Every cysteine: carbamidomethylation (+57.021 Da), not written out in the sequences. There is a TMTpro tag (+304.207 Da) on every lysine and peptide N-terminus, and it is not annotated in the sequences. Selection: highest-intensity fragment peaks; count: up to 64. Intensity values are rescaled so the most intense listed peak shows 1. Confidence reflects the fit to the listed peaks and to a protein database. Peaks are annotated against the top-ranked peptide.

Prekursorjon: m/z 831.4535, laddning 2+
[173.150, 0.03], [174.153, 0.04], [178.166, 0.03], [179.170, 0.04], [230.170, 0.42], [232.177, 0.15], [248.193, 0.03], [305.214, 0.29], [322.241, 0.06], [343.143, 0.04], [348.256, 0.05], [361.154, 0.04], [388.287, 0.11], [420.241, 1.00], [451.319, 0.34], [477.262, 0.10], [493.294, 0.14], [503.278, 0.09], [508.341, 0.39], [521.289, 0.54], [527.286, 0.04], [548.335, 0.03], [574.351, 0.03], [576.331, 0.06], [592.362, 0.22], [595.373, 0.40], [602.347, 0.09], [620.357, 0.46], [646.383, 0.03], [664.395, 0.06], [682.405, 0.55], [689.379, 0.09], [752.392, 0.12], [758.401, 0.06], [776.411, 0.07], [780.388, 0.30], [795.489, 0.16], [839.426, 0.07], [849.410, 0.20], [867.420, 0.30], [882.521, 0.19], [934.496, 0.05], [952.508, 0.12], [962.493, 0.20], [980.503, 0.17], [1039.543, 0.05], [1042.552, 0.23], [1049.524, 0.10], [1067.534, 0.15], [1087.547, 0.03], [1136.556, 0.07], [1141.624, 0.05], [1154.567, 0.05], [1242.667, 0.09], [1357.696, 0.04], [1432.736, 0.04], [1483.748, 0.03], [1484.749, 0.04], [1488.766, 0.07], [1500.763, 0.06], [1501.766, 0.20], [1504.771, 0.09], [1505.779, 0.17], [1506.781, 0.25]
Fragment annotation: 451.32 -> y1, 508.34 -> y2, 595.37 -> y3, 682.41 -> y4, 795.49 -> y5, 882.52 -> y6, 1042.55 -> y7, 1141.62 -> y8, 1242.67 -> y9, 420.24 -> b1, 521.29 -> b2, 620.36 -> b3, 780.39 -> b4, 867.42 -> b5, 980.50 -> b6, 1067.53 -> b7, 1154.57 -> b8, 664.40 -> y4-H2O, 503.28 -> b2-H2O, 602.35 -> b3-H2O, 849.41 -> b5-H2O, 962.49 -> b6-H2O, 1049.52 -> b7-H2O, 1136.56 -> b8-H2O, 493.29 -> a2, 592.36 -> a3, 752.39 -> a4, 839.43 -> a5, 952.51 -> a6, 1039.54 -> a7, 343.14 -> int(TVC-H2O), 361.15 -> int(TVC), 305.21 -> cleaved tag
Suggested sequence: DTVCSLSSGK
Match confidence: high, 99%
Formula: C57[13C]14H122N14[15N]4O24S; Calculated mass: 1660.8951 Da; Error: -1.6 ppm; Explained intensity: 74%; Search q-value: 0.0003; Protein match: Phospholipase A-2-activating protein (Plaa, P54319); Taxon: Rattus norvegicus

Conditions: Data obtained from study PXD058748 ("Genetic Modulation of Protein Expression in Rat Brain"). The sample was prepared from Rattus norvegicus. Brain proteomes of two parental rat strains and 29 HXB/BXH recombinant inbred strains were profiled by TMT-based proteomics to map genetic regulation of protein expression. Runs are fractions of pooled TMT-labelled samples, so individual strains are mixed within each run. Sample details: material: whole brain. The peptides come from proteins digested with trypsin. Instrument: Orbitrap Fusion; fragmentation: HCD.